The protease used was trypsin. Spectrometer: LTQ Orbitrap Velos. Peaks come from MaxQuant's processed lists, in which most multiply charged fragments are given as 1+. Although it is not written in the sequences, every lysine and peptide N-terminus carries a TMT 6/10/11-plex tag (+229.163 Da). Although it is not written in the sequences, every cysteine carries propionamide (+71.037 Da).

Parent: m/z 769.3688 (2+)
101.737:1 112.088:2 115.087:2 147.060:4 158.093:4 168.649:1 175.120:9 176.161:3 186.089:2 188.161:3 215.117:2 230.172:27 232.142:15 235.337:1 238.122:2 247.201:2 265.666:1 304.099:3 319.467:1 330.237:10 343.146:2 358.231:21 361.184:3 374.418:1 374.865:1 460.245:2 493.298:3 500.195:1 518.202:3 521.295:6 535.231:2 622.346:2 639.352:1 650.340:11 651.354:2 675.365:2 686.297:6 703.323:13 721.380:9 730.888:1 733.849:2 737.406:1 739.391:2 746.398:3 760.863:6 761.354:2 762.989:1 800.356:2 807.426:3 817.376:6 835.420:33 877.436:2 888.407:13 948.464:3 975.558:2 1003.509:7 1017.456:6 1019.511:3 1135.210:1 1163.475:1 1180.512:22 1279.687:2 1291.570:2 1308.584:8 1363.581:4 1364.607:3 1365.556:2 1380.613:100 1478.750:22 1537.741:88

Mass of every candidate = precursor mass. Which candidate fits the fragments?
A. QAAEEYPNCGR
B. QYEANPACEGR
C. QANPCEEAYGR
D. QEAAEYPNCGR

B = QYEANPACEGR.

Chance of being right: 99%
Peaks accounted for: {"112.088": "R-17 immonium", "158.093": "y(1)-17", "175.120": "y(1)", "215.117": "y(2)-17", "230.172": "tag ion", "232.142": "y(2)", "330.237": "a(1)", "343.146": "PAC internal", "358.231": "b(1)", "361.184": "y(3)", "493.298": "a(2)", "518.202": "y(4)-17", "521.295": "b(2)", "535.231": "y(4)", "622.346": "a(3)", "650.340": "b(3)", "686.297": "y(6)-17", "703.323": "y(6)", "721.380": "b(4)", "760.863": "parent-17^2", "807.426": "a(5)", "817.376": "y(7)", "835.420": "b(5)", "888.407": "y(8)", "1003.509": "b(7)", "1017.456": "y(9)", "1163.475": "y(10)-17", "1180.512": "y(10)", "1537.741": "parent"}